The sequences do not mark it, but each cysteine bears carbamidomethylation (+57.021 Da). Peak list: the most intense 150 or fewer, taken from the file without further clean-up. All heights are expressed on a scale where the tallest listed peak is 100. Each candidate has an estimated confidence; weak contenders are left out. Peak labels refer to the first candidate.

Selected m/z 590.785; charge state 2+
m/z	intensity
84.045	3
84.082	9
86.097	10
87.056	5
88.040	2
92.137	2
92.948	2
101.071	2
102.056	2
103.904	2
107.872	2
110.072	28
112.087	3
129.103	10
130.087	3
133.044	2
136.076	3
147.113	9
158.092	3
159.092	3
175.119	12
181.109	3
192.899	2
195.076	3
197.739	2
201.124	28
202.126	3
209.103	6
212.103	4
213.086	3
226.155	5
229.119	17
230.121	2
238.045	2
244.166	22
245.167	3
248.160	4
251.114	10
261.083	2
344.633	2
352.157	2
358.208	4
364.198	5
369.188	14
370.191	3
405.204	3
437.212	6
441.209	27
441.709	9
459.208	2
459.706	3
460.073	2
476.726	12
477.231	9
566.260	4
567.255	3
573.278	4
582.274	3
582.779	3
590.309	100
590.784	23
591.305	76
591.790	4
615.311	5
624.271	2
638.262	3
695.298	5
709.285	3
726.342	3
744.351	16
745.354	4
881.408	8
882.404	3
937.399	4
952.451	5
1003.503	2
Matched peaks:
| m/z | ion |
|---|---|
| 147.113 | y1+ |
| 244.166 | y2+ |
| 358.208 | y3+ |
| 615.311 | y5+ |
| 744.351 | y6+ |
| 881.408 | y7+ |
| 441.209 | y7++ |
| 952.451 | y8+ |
| 476.726 | y8++ |
| 229.119 | b2+ |
| 437.212 | b4+ |
| 566.260 | b5+ |
| 695.298 | b6+ |
| 937.399 | b8+ |
| 129.103 | y1-H2O+ |
| 130.087 | y1-NH3+ |
| 226.155 | y2-H2O+ |
| 726.342 | y6-H2O+ |
| 88.040 | a1+ |
| 201.124 | a2+ |
| 582.274 | parent-NH3++ |
| 590.784 | parent++ |
| 181.109 | int. AH-CO |
| 209.103 | int. AH |
| 212.103 | int. NP |
| 84.045 | immonium E-H2O |
| 84.082 | immonium K-NH3 |
| 86.097 | immonium L/I |
| 87.056 | immonium N |
| 101.071 | immonium Q |
| 102.056 | immonium E |
| 110.072 | immonium H |
| 202.126 | a2+ iso1 |
| 230.121 | b2+ iso1 |
| 245.167 | y2+ iso1 |
| 441.709 | y7++ iso1 |
| 477.231 | y8++ iso1 |
| 582.779 | parent-NH3++ iso1 |
| 745.354 | y6+ iso1 |
| 882.404 | y7+ iso1 |
Shortlist:
1. DLAHEEQNPK, 99%
Bonds covered: 8 of 9 | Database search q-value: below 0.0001 | Neutral mass: 1179.555 Da

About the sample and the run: Proteins were digested with trypsin. How were the ions fragmented? By HCD.